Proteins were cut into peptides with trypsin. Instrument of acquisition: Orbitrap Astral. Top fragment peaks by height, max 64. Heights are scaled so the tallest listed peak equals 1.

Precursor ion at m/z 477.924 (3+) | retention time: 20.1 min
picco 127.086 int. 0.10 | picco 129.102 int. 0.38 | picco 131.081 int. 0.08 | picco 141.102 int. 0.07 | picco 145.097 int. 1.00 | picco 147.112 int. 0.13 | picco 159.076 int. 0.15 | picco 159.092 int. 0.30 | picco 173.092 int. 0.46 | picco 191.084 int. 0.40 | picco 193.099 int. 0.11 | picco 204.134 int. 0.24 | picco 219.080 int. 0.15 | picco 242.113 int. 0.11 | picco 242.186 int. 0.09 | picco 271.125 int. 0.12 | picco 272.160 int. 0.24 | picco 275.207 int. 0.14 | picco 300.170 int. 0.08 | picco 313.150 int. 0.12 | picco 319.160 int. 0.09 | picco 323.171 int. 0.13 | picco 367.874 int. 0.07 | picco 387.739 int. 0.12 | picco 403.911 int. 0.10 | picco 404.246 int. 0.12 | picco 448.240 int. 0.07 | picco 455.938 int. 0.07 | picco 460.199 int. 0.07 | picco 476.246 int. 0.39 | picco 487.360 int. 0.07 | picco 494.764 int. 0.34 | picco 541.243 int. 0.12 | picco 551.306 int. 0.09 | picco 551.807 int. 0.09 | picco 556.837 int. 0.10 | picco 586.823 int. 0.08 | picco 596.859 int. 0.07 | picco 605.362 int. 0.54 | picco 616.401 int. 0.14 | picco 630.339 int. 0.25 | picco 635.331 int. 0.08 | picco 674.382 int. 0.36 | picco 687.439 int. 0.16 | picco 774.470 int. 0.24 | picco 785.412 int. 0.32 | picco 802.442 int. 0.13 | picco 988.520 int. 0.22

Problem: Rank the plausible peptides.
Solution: TASAIWQGGLKDGK
Confidence: firm, 99%

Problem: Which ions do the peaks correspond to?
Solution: 129.102 (y1-H2O), 131.081 (internal AS-CO), 145.097 (a2), 147.112 (y1), 159.076 (internal AS), 159.092 (imm. W), 173.092 (b2), 204.134 (y2), 242.113 (b3-H2O), 242.186 (internal LK), 272.160 (y5-NH3²⁺), 300.170 (internal IW), 313.150 (b4-H2O), 319.160 (y3), 494.764 (y9²⁺), 551.306 (y10²⁺), 551.807 (y10²⁺ isotope), 586.823 (y11²⁺), 630.339 (y12²⁺), 674.382 (y7), 785.412 (y8-NH3), 802.442 (y8), 988.520 (y9)
Another precursor seems to contribute: M(+15.99)APPQISAEVLKK, charge 3, m/z 476.60; its peaks: 219.080 (b2), 275.207 (y2), 487.360 (y4), 541.243 (b5), 616.401 (y5), 687.439 (y6), 774.470 (y7)